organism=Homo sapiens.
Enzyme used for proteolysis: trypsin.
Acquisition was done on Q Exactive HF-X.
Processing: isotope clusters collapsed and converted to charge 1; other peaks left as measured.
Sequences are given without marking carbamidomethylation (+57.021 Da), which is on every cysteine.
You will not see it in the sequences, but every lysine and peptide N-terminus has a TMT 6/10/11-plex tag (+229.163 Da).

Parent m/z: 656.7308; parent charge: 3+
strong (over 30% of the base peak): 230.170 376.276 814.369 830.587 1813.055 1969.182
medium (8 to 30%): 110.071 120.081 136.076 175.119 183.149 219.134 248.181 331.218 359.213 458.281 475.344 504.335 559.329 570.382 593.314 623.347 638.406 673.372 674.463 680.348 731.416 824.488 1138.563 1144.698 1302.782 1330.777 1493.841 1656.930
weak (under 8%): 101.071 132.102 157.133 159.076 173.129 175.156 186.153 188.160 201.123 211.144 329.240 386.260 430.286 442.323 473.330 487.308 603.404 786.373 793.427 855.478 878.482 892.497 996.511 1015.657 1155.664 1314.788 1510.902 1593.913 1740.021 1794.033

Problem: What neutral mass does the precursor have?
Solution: 1967.171 Da = 3 × (m/z − 1.00728).

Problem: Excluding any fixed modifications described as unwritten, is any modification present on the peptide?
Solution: Negative.

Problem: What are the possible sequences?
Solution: EVTVKEWYVK, probability 99%

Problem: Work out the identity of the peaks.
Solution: 136.076 -> imm Y; 230.170 -> whole tag; 331.218 -> a1; 359.213 -> b1; 376.276 -> y1; 430.286 -> a2; 458.281 -> b2; 475.344 -> y2; 559.329 -> b3; 638.406 -> y3; 824.488 -> y4; 1015.657 -> b5; 1144.698 -> b6; 1302.782 -> a7; 1330.777 -> b7; 1493.841 -> b8; 1510.902 -> y8

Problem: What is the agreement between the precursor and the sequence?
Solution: Error in ppm: +0.3 (calculated m/z 656.7306).

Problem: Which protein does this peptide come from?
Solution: Lipoamide acyltransferase component of branched-chain alpha-keto acid dehydrogenase complex, mitochondrial (DBT, P11182), residues 78 to 87.

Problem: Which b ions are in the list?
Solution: b1, b2, b3, b5, b6, b7 and b8.

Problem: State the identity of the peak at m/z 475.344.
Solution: m/z 475.344 is identified as y2, representing the last 2 residues (VK), charge 1+.